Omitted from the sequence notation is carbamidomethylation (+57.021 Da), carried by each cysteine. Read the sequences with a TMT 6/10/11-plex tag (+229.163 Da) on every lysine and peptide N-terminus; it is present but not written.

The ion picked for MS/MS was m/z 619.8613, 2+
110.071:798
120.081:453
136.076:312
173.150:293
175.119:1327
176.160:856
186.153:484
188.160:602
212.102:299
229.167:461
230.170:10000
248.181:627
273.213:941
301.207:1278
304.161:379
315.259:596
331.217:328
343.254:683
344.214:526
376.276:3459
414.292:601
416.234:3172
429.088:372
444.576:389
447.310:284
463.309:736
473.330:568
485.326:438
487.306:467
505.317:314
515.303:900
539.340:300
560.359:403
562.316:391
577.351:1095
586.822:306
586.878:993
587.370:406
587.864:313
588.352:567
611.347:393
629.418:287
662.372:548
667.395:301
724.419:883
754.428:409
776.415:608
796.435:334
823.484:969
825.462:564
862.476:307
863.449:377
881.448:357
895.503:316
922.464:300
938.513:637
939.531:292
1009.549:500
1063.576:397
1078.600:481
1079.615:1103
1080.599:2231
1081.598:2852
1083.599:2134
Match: ADVFNSK
Probability correct: 0.99
Calculated monoisotopic mass: 1237.7072 Da | Precursor mass error: +0.7 ppm | Intensity explained: 49% | Backbone bonds with an ion: 6 of 6 | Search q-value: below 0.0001
Interpreted peaks: 120.081 (imm. F), 230.170 (tag ion), 273.213 (a1), 301.207 (b1), 376.276 (y1), 416.234 (b2), 463.309 (y2), 487.306 (a3), 515.303 (b3), 577.351 (y3), 611.347 (precursor-NH3²⁺), 662.372 (b4), 724.419 (y4), 776.415 (b5), 823.484 (y5), 863.449 (b6), 938.513 (y6)

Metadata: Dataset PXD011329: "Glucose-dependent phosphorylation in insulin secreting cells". organism=Rattus norvegicus. The sample: strain: INS-1E; material: cell lysate; medium: Krebs-Ringer bicarbonate HEPES buffer; multiplexed conditions: high glucose 16.7 mM and low glucose 2.5 mM at 5, 30 and 60 min. Digested with trypsin. The instrument in this experiment was LTQ Orbitrap Elite.